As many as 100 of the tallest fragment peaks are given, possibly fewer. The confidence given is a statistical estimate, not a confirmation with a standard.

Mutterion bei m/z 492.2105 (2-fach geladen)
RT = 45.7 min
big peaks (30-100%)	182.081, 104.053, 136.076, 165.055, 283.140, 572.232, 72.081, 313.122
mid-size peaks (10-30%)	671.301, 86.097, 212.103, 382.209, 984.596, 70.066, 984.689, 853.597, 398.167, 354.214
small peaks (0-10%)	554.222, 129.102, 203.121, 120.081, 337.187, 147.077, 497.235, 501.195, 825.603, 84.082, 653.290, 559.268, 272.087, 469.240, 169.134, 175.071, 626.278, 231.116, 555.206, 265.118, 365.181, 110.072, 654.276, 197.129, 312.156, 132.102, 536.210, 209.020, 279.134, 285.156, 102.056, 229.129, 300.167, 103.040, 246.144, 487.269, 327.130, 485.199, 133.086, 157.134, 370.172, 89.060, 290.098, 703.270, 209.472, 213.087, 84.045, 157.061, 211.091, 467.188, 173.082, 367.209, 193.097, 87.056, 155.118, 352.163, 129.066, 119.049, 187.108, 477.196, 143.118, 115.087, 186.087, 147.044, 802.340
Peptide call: SSDPNAVMY (99%)
Elemental formula: C41H62N10O16S; Intensity explained: 68%; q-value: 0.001; Protein's organism: Homo sapiens; Precursor neutral mass: 982.406 Da
Labelled peaks: 182.081 -> y1, 104.053 -> M immonium, 136.076 -> Y immonium, 283.140 -> int(PNA), 572.232 -> b6, 72.081 -> V immonium, 313.122 -> y2, 671.301 -> b7, 212.103 -> int(PN), 382.209 -> int(PNAV), 70.066 -> P immonium, 398.167 -> int(DPNA), 554.222 -> b6-H2O, 203.121 -> int(VM-CO), 147.077 -> a2, 501.195 -> b5, 653.290 -> b7-H2O, 272.087 -> b3-H2O, 175.071 -> b2, 231.116 -> int(VM), 555.206 -> b6-NH3, 654.276 -> b7-NH3, 285.156 -> int(NAV), 327.130 -> int(DPN), 290.098 -> b3, 213.087 -> int(DP), 157.061 -> b2-H2O, 87.056 -> N immonium, 186.087 -> int(NA), 802.340 -> b8

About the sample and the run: organism=Homo sapiens. The sample: material: lung tumor tissue; clinical group: non-small cell lung carcinoma; extract: MHC class I immunoprecipitation (W6/32), eluted peptides. No protease was used to prepare these peptides. The spectra were recorded on orbitrap.